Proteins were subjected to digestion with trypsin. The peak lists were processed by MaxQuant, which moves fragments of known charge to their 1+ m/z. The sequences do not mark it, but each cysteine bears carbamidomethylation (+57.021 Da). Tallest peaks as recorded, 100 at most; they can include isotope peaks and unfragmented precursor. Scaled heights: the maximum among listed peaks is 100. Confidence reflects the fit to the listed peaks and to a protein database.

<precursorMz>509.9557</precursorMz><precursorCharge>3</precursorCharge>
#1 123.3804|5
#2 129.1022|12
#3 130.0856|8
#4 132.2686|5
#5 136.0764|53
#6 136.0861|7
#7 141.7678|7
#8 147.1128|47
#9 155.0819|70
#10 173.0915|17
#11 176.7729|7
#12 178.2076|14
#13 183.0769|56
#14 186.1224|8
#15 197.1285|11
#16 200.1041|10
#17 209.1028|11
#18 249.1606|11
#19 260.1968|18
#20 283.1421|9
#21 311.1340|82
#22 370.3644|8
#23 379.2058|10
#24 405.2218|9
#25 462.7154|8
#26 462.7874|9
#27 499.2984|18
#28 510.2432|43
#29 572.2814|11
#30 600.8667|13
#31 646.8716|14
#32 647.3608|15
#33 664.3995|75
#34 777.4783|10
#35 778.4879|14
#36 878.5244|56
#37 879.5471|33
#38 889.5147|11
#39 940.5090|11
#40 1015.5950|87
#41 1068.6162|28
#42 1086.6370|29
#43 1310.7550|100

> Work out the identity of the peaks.
129.1022	y1-H2O
130.0856	y1-NH3
136.0764	immonium Y
147.1128	y1
173.0915	a2
183.0769	b2-H2O
200.1041	internal AQ
209.1028	internal AH
260.1968	y2
311.1340	b3-H2O
499.2984	y8-H2O++
664.3995	y5
777.4783	y6
878.5244	y7
1015.5950	y8
1068.6162	y9-H2O
1086.6370	y9
1310.7550	y11-NH3

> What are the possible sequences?
EAQLAHTLLQYIK, very strong, 99%